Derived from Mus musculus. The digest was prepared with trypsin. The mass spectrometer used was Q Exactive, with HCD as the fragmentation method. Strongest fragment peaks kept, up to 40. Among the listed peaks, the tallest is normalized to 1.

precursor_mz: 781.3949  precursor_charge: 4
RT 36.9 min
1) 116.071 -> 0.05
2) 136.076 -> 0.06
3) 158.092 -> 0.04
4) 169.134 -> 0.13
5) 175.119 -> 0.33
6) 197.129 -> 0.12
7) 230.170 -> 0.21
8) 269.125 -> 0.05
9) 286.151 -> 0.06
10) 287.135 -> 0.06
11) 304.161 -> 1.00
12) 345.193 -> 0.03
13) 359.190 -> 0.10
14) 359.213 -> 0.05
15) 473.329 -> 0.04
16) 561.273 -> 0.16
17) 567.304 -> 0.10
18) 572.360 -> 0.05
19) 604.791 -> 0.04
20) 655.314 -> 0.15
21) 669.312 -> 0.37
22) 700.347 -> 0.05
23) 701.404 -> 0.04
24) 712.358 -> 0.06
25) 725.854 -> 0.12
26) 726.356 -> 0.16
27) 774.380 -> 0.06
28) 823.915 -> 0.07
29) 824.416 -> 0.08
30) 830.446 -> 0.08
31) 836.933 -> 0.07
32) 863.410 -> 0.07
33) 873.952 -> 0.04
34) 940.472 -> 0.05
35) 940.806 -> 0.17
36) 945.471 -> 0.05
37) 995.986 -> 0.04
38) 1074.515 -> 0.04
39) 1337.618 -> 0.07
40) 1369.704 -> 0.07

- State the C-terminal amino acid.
  The residue is arginine (R).

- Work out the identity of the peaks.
  y1 (175.119) | y2 (304.161) | y7++ (567.304) | y12++ (836.933) | b1 (359.213) | b3 (561.273) | b4++ (359.190) | b9++ (604.791) | b10 (1337.618) | b10++ (669.312) | b11++ (725.854) | b12++ (774.380) | b13++ (823.915) | b21+++ (940.472) | y1-NH3 (158.092) | y2-H2O (286.151) | y2-NH3 (287.135) | b4-NH3 (700.347) | b5-NH3 (863.410) | internal-PV-CO (169.134) | internal-PV (197.129) | internal-K[TMT6plex]VD (572.360) | internal-EK[TMT6plex]VD (701.404) | Imm-Y (136.076) | whole tag (230.170) | b11++ M+1 (726.356) | b13++ M+1 (824.416) | b21+++ M+1 (940.806)

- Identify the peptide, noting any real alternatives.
  [TMT6plex]-ESDRYPSGSEIPVVEDEEK[TMT6plex]VDER (confidence 0.99)

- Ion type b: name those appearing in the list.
  b1, b3, b4, b9, b10, b11, b12, b13 and b21.